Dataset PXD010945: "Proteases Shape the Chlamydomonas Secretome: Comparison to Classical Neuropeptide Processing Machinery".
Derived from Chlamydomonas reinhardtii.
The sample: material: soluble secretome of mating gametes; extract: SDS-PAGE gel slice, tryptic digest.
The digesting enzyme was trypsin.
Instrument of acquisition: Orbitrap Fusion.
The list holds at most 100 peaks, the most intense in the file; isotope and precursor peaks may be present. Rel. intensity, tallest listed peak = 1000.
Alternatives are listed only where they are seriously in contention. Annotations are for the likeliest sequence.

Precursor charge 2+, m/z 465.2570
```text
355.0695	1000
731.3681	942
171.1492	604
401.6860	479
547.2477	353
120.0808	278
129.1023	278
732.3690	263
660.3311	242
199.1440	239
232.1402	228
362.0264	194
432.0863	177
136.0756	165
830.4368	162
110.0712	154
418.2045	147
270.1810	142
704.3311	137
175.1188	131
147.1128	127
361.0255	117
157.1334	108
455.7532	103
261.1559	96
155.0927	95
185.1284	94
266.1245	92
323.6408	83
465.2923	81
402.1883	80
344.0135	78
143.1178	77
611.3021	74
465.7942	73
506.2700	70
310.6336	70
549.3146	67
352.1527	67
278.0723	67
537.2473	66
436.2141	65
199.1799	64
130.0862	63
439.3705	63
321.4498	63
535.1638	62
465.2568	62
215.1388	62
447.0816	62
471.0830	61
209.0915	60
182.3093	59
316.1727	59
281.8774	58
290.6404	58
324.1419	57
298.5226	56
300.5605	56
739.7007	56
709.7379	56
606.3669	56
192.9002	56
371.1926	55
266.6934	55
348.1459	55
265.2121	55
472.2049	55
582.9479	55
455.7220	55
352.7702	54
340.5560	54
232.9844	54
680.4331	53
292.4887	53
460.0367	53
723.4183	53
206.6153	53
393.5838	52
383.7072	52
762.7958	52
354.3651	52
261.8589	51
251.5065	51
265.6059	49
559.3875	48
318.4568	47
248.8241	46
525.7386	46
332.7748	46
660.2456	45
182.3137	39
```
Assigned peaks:
175.1188 y(1)+ +R
232.1402 y(2)+ +G
418.2045 y(4)+ +AD
547.2477 y(5)+ +E
660.3311 y(6)+ +L
731.3681 y(7)+ +A
830.4368 y(8)+ +V
199.1440 b(2)+ +VV
270.1810 b(3)+ +A
171.1492 a(2)+
465.2568 precursor++
732.3690 y(7)+ isotope
Shortlist:
1. VVALEADGR (99%)
Molecular formula: C39H68N12O14 | Calculated monoisotopic mass: 928.4978 Da | Error: +1.8 ppm | Explained intensity: 32% | Bond coverage: 7 of 8 | Protein match: S1 motif domain-containing protein (CHLRE_10g428750v5, A0A2K3D9Q2) | Position in protein: 1594-1602 | Species: Chlamydomonas reinhardtii